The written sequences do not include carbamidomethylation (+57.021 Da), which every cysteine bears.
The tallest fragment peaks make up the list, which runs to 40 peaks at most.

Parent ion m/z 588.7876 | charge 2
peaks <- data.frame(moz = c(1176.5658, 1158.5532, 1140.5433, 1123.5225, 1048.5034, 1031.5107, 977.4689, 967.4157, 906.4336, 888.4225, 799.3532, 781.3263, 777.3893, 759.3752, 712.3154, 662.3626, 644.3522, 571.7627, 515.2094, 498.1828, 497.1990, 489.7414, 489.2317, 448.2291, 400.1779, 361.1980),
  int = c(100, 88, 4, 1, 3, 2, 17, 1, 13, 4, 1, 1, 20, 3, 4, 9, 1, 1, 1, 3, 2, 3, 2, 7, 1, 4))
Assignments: 361.1980: y_2+, 448.2291: y_3+, 662.3626: y_4+, 777.3893: y_5+, 906.4336: y_6+, 977.4689: y_7+, 489.2317: y_7++, 1048.5034: y_8+, 400.1779: b_4+, 515.2094: b_5+, 644.3522: y_4-H2O+, 759.3752: y_5-H2O+, 888.4225: y_6-H2O+, 497.1990: b_5-H2O+, 498.1828: b_5-NH3+, 712.3154: b_6-NH3+, 799.3532: b_7-NH3+, 1176.5658: parent+
Peptide: QAAEDK(hib)SWR
Match confidence: strong, 90%
Also possible: nothing close
Modifications: hydroxyisobutyrylation on K6
Molecular formula: C50H77N15O18
Calculated monoisotopic mass: 1175.5571 Da
Explained intensity: 66%
Backbone bonds with an ion: 7 of 8
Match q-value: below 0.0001
Residues whose order the peaks leave open: W8-R9

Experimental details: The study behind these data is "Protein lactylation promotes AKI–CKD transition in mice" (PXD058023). The sample comes from Mus musculus. Recorded for this sample: material: kidney. Proteins were subjected to digestion with trypsin. Recorded on timsTOF Pro. The software merged each recognised isotope cluster into one peak at charge 1.